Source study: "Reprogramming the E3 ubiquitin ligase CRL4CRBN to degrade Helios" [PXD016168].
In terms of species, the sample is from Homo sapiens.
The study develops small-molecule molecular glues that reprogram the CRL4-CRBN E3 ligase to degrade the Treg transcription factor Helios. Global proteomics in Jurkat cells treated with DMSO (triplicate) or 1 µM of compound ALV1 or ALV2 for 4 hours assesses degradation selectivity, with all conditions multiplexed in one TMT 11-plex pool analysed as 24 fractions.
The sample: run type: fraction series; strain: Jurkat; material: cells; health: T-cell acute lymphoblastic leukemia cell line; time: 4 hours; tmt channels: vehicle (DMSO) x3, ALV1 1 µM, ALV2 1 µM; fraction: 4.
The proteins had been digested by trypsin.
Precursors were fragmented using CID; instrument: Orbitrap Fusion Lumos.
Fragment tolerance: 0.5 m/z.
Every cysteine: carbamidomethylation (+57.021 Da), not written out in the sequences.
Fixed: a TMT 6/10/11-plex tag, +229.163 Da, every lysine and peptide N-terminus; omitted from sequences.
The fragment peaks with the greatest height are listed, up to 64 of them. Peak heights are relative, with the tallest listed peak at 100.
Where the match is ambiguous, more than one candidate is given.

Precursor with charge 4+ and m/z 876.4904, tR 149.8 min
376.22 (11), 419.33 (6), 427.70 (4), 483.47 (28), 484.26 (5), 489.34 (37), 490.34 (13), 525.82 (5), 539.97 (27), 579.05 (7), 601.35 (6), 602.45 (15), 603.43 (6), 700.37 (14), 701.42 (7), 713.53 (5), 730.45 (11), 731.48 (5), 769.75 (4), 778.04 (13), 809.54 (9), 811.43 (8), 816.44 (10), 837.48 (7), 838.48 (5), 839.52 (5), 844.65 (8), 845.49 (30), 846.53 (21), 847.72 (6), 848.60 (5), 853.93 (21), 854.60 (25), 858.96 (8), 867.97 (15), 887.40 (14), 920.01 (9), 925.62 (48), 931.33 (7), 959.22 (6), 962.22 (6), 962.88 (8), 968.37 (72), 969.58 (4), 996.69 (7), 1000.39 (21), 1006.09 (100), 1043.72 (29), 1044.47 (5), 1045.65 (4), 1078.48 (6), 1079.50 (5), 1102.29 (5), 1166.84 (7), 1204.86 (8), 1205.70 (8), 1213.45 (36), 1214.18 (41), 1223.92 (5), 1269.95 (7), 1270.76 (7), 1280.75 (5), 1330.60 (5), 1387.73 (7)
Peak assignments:
- 376.22: y1
- 489.34: y2
- 602.45: y3
- 730.45: y4
- 845.49: y5
- 1213.45: y17^2
- 968.37: y21^3
- 1006.09: y22^3
- 601.35: b3
- 700.37: b4
- 837.48: b5
- 419.33: b5^2
- 483.47: b6^2
- 1078.48: b7
- 539.97: b7^2
- 867.97: b11^2
- 778.04: b16^3
- 853.93: b18^3
- 713.53: y4-17
- 1214.18: b17-18^2
- 490.34: y2 13C
- 603.43: y3 13C
- 701.42: b4 13C
- 731.48: y4 13C
- 838.48: b5 13C
- 846.53: y5 13C
- 1079.50: b7 13C
Proposed peptides:
1) EEIVHQLPSNKPEELENNVDQILK - 0.99
Formula: C146[13C]12H259N36[15N]3O49; Theoretical neutral mass: 3501.9287 Da; Error: +1.1 ppm; Intensity explained: 62%; Cleavages seen: 14 of 23; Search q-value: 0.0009; Protein match: Adenylate kinase isoenzyme 6 (AK6, Q9Y3D8); Position in protein: 138-161; Neutral mass: 3501.932 Da